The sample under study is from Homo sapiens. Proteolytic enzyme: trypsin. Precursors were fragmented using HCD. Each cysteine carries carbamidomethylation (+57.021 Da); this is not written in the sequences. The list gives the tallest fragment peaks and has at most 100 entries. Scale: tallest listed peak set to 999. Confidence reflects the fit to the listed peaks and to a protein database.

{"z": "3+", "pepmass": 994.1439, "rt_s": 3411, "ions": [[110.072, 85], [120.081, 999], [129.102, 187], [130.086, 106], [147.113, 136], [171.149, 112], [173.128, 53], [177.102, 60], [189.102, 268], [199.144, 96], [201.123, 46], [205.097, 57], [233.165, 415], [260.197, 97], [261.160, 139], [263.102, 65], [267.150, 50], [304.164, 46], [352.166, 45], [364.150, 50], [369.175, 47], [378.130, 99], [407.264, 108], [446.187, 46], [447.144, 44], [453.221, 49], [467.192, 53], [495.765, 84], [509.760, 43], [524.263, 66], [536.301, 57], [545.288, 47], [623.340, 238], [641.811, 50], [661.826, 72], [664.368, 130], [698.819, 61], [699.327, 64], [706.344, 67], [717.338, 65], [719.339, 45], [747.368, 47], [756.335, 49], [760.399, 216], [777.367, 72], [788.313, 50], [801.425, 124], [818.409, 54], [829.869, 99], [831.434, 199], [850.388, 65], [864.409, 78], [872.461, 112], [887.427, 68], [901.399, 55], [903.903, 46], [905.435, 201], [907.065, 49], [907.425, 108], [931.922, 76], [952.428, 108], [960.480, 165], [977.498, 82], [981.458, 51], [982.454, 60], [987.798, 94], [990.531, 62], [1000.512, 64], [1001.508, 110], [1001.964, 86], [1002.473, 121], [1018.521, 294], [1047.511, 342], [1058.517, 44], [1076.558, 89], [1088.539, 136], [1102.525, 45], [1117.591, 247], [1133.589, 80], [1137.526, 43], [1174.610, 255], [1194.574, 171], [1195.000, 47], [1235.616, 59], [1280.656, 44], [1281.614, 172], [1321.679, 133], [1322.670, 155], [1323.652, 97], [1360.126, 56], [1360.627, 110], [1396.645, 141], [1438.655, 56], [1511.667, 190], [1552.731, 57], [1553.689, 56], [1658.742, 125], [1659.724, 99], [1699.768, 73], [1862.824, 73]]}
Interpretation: [Acetyl]-FISDKDASIVGFFDDSFSEAHSEFLK
Reliability: 70%
Also possible: FISDK[Acetyl]DASIVGFFDDSFSEAHSEFLK (prob. 20%)
Source protein: Protein disulfide-isomerase A3 (PDIA3, P30101) | Observed mass: 2979.410 Da
Identified fragments for the first candidate: {"147.113": "y1 +K", "260.197": "y2 +L", "407.264": "y3 +F", "536.301": "y4 +E", "623.340": "y5 +S", "760.399": "y6 +H", "831.434": "y7 +A", "960.480": "y8 +E", "1047.511": "y9 +S", "524.263": "y9++", "1194.574": "y10 +F", "1281.614": "y11 +S", "1396.645": "y12 +D", "698.819": "y12++", "1511.667": "y13 +D", "756.335": "y13++", "1658.742": "y14 +F", "829.869": "y14++", "1862.824": "y16 +GF", "931.922": "y16++", "981.458": "y17++ +V", "1322.670": "b12", "661.826": "b12++", "1699.768": "b15 +FDD", "850.388": "b15++", "129.102": "y1-H2O", "130.086": "y1-NH3", "1001.508": "b9-H2O", "1002.473": "b9-NH3", "1001.964": "b18-H2O++", "173.128": "internal-IS-CO", "177.102": "internal-GF-CO", "201.123": "internal-IS", "205.097": "internal-GF", "233.165": "internal-FL-CO", "261.160": "internal-FL", "263.102": "internal-FD", "304.164": "internal-VGF", "352.166": "internal-GFF", "364.150": "internal-FSE", "378.130": "internal-FDD", "446.187": "internal-SDKD", "467.192": "internal-GFFD", "110.072": "Imm-H", "120.081": "Imm-F", "699.327": "y12++ isotope"}